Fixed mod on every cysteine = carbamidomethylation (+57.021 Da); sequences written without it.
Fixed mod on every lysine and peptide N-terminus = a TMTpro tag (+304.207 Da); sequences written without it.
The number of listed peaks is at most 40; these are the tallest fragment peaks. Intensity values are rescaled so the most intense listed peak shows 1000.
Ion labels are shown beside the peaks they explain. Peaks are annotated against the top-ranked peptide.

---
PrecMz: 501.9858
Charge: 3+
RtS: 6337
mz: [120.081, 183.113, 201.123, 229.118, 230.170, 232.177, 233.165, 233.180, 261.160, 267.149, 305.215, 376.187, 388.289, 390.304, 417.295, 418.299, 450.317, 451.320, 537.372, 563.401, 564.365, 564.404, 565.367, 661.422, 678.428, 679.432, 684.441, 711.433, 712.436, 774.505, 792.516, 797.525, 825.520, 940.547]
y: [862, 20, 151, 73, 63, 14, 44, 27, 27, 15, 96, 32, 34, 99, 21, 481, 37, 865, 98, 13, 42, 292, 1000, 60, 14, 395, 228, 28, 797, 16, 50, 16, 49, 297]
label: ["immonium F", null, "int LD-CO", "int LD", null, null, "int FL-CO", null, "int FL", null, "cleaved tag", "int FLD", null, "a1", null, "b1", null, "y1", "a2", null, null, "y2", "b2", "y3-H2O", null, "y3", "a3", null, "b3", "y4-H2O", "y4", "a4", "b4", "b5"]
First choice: LFFLDLK (prob. 0.99)
Modifications: only the fixed ones
Chemical formula: C62[13C]14H120N10[15N]4O16
Matched intensity: 95%
Bond coverage: 6 of 6
Taxon: Rattus norvegicus
Measured neutral mass: 1502.936 Da
Order not shown by the fragments: none

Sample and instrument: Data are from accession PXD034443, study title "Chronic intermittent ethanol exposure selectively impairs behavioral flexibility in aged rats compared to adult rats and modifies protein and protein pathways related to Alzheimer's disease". Origin (species): Rattus norvegicus. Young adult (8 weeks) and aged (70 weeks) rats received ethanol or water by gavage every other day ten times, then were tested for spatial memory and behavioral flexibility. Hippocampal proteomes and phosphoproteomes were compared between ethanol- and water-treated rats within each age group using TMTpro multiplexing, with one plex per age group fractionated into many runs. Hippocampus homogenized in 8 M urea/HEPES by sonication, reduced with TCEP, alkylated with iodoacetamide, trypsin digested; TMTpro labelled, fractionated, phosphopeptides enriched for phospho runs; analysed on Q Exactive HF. Experimental condition: material: hippocampus; time: young adult (8 weeks old at start); tmt mix: ethanol gavage and water gavage rats; fraction: 2. Digestion of the proteins employed trypsin. The mass spectrometer used for acquisition was Q Exactive HF.